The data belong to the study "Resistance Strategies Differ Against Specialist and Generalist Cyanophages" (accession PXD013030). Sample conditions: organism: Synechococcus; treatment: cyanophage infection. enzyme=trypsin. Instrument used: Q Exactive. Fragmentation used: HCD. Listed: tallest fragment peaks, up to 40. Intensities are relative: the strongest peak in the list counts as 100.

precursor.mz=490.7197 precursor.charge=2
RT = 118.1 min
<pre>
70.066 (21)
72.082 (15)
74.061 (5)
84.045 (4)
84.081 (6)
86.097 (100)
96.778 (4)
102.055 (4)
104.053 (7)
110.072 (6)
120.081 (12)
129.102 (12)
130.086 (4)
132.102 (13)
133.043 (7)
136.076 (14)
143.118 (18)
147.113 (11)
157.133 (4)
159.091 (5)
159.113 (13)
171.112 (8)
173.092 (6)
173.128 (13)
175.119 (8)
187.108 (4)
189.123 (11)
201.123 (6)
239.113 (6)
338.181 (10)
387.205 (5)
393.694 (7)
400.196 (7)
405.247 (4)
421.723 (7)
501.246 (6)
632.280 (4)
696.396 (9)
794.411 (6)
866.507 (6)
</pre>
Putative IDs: {"THVYMC(cam)GL": "85%"}
Modifications: carbamidomethylation on C6; Chemical formula: C42H65N11O12S2; Explained intensity: 52%; Bonds covered: 6 of 7; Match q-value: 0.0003; Measured neutral mass: 979.425 Da
What each peak is: {"72.082": "immonium V", "74.061": "a1", "86.097": "immonium L/I", "104.053": "immonium M", "110.072": "immonium H", "132.102": "y1", "133.043": "immonium C(cam)", "136.076": "immonium Y", "171.112": "y2-H2O", "189.123": "y2", "239.113": "b2", "338.181": "b3", "400.196": "HVY internal", "501.246": "b4", "632.280": "b5"}